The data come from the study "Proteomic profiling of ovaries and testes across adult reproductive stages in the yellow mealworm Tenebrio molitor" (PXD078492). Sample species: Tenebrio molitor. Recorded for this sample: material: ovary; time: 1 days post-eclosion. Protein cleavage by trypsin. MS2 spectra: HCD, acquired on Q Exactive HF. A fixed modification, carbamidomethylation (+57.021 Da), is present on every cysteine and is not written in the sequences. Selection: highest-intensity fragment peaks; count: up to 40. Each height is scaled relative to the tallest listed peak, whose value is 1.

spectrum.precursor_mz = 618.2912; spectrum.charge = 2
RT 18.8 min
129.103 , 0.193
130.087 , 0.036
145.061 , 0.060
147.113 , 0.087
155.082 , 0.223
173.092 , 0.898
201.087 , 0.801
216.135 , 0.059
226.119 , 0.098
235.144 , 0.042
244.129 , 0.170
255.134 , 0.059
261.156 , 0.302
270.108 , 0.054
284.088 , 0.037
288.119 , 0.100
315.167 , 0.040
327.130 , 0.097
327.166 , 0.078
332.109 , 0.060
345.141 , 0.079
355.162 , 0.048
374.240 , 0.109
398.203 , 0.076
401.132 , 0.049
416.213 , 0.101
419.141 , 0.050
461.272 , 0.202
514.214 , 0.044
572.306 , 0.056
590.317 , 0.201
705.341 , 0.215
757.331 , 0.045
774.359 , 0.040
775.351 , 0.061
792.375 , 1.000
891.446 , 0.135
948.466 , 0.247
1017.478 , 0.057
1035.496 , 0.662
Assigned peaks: y1 +K at 147.113, y2 +N at 261.156, y3 +L at 374.240, y4 +S at 461.272, y5 +E at 590.317, y6 +D at 705.341, y7 +S at 792.375, y8 +V at 891.446, y9 +G at 948.466, y10 +S at 1035.496, b2 +AE at 201.087, b3 +S at 288.119, b4 +G at 345.141, y1-H2O at 129.103, y1-NH3 at 130.087, y2-NH3 at 244.129, y5-H2O at 572.306, y7-H2O at 774.359, y7-NH3 at 775.351, y10-H2O at 1017.478, b3-H2O at 270.108, b4-H2O at 327.130, a2 at 173.092, internal SG at 145.061, internal SLN at 315.167, internal SDE at 332.109, internal SDES at 419.141
Sequences that fit: {"AESGVSDESLNK": 0.99}
PTMs: none
Formula: C49H82N14O23
Monoisotopic mass: 1234.5677 Da
Precursor error: +0.1 ppm
Share of listed intensity explained: 86%
Precursor neutral mass: 1234.568 Da
Stretches of unproven order: A1-E2